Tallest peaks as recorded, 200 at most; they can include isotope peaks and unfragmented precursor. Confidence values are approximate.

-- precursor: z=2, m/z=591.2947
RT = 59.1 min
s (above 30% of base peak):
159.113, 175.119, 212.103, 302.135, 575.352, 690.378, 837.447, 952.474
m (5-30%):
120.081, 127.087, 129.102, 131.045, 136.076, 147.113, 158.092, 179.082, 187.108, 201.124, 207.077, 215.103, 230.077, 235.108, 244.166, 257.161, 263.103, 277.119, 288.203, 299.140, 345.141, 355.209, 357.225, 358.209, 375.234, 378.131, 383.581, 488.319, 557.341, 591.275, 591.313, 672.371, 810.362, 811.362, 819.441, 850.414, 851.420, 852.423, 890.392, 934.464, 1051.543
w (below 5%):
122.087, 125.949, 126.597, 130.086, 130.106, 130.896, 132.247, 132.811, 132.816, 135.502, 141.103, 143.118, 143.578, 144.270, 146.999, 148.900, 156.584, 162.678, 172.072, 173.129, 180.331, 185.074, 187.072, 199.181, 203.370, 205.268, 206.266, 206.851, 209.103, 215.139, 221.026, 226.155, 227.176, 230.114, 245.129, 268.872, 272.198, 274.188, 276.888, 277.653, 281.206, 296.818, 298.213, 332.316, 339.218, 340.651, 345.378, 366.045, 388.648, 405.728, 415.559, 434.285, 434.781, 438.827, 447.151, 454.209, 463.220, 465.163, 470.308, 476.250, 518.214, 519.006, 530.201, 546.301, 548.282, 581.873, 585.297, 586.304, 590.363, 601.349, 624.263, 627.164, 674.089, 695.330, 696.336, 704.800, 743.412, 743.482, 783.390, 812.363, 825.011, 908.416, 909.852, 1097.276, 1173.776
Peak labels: 175.119 -> y1, 274.188 -> y2, 375.234 -> y3, 488.319 -> y4, 575.352 -> y5, 690.378 -> y6, 837.447 -> y7, 952.474 -> y8, 1051.543 -> y9, 131.045 -> b1, 230.114 -> b2, 345.141 -> b3, 158.092 -> y1-NH3, 257.161 -> y2-NH3, 357.225 -> y3-H2O, 358.209 -> y3-NH3, 470.308 -> y4-H2O, 557.341 -> y5-H2O, 672.371 -> y6-H2O, 819.441 -> y7-H2O, 934.464 -> y8-H2O, 212.103 -> b2-H2O, 890.392 -> b8-H2O, 173.129 -> internal-SL-CO, 187.108 -> internal-VD-CO, 201.124 -> internal-SL, 215.103 -> internal-VD, 215.139 -> internal-LT, 235.108 -> internal-DF-CO, 263.103 -> internal-DF, 378.131 -> internal-DFD, 463.220 -> internal-FDSL, 465.163 -> internal-DFDS, 120.081 -> imm. F
Interpretation: [Carbamyl]-SVDFDSLTVR (high, 99%)
Modifications: carbamylation on the N-terminus
Precursor error: +2.1 ppm
Intensity explained: 55%
Cleavages seen: 9 of 9
Precursor neutral mass: 1180.575 Da
Order taken from the database: none

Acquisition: This one is from Homo sapiens. Recorded for this sample: clinical group: histologically normal; time: adult; material: CD4+ T cells; extract: basic reversed-phase peptide fractionation; method: basic reversed-phase fractionation, LTQ Orbitrap Elite; fraction: 05. Enzyme used for proteolysis: trypsin. The fragments were produced by HCD.